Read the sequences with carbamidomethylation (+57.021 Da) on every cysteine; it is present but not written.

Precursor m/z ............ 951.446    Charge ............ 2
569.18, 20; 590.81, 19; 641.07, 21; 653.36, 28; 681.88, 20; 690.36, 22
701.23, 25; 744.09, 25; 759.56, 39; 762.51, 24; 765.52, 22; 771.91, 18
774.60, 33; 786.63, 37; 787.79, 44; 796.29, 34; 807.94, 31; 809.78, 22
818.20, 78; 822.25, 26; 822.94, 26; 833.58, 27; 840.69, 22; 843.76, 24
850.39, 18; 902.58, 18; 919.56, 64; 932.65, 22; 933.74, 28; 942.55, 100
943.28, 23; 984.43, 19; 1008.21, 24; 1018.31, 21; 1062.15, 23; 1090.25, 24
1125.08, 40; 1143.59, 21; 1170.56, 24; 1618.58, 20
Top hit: none found
Neutral mass: 1900.877 Da

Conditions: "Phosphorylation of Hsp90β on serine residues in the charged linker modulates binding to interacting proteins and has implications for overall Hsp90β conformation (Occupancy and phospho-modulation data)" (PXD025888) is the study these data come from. The sample was sourced from Homo sapiens. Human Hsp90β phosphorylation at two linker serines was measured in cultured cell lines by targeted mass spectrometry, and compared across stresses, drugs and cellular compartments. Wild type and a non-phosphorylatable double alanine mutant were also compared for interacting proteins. The measurements were made on Orbitrap Fusion. The fragment scans are low resolution (about ±0.5 m/z).